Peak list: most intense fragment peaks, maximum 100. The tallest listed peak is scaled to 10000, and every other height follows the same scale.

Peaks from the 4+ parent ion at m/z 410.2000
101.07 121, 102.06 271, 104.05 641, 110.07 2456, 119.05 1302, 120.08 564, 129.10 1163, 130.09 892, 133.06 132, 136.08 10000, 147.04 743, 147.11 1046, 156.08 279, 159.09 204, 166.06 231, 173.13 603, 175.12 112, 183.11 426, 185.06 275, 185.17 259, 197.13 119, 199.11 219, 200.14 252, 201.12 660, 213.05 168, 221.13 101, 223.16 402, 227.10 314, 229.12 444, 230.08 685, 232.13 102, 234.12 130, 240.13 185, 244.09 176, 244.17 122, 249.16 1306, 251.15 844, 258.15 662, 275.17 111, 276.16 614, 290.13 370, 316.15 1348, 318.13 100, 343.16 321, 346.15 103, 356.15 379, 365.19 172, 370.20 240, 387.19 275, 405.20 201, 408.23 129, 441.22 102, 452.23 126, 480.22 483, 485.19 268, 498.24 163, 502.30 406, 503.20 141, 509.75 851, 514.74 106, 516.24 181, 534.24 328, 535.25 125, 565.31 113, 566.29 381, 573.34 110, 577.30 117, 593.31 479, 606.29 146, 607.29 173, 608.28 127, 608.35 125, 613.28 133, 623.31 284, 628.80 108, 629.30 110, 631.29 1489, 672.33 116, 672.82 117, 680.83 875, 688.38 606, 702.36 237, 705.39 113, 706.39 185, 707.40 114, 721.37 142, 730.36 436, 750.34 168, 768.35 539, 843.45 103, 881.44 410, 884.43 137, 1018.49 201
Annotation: 102.06 [immonium E]; 110.07 [immonium H]; 129.10 [y1-H2O+]; 130.09 [y1-NH3+]; 136.08 [immonium Y]; 147.11 [y1+]; 199.11 [internal PE-CO]; 201.12 [internal LD-CO]; 223.16 [internal IH-CO]; 227.10 [internal PE]; 229.12 [internal LD]; 230.08 [internal DN]; 249.16 [a2+]; 251.15 [internal IH]; 258.15 [y2-H2O+]; 276.16 [y2+]; 316.15 [y5++]; 343.16 [internal LDN]; 356.15 [internal PEE]; 365.19 [internal NIH]; 387.19 [y3-H2O+]; 405.20 [y3+]; 441.22 [y7++]; 480.22 [internal DNIH]; 485.19 [internal PEEE]; 509.75 [y8++]; 534.24 [y4+]; 566.29 [y9++]; 613.28 [y5-H2O+]; 623.31 [y10++]; 631.29 [y5+]; 672.33 [b11-H2O++]; 672.82 [b11-NH3++]; 680.83 [y11++]; 750.34 [y6-H2O+]; 768.35 [y6+]; 881.44 [y7+]; 1018.49 [y8+]
Candidates:
#1 YLDNIHLHPEEEK as its M+1 isotope	55%
#2 YLDN(deam)IHLHPEEEK	35%
The 1 Da shift has two readings: isotope or deamidation.
Observed mass: 1636.771 Da (M+1 peak)

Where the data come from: This sample is of Homo sapiens origin. Conditions of this sample: strain: MCF7; material: cell line. The digest was prepared with trypsin. Fragmentation | HCD.